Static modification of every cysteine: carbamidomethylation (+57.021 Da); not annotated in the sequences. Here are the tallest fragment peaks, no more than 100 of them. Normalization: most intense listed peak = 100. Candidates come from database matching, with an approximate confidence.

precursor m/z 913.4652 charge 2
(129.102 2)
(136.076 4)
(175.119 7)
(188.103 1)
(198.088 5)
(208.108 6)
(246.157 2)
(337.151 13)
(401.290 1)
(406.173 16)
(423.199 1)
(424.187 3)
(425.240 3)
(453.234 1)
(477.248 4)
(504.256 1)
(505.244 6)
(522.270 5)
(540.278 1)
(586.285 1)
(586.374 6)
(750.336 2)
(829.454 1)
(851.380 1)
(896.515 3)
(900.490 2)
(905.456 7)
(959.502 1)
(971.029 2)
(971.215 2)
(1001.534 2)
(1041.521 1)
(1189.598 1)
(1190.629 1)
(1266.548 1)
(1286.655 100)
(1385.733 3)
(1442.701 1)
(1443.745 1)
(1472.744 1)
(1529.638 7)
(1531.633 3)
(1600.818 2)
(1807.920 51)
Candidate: QPQSVPGMTAQDVAAVAR, firm
Modified residues: none
Intensity explained: 55%
Neutral mass: 1824.916 Da
Fragment ions:
y1: 175.119
y2: 246.157
y6: 586.374
y8: 829.454
y9: 900.490
y10: 1001.534
y12: 1189.598
y13: 1286.655
y14: 1385.733
y15: 1472.744
y16: 1600.818
b5: 540.278
b2-H2O: 208.108
b3-NH3: 337.151
b4-H2O: 423.199
b4-NH3: 424.187
b5-H2O: 522.270

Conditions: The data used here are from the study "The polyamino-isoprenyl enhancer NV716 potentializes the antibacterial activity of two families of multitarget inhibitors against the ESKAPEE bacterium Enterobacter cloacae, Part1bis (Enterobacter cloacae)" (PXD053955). This sample is of Enterobacter cloacae origin. Sample conditions: strain: ATCC 23355; material: cell lysate; extract: streptavidin enrichment of click-labelled proteins. Enzyme used for proteolysis: trypsin. MS/MS acquired on Q Exactive Plus. Multiply charged fragments may be listed at their singly charged m/z, since the data were charge-deconvoluted.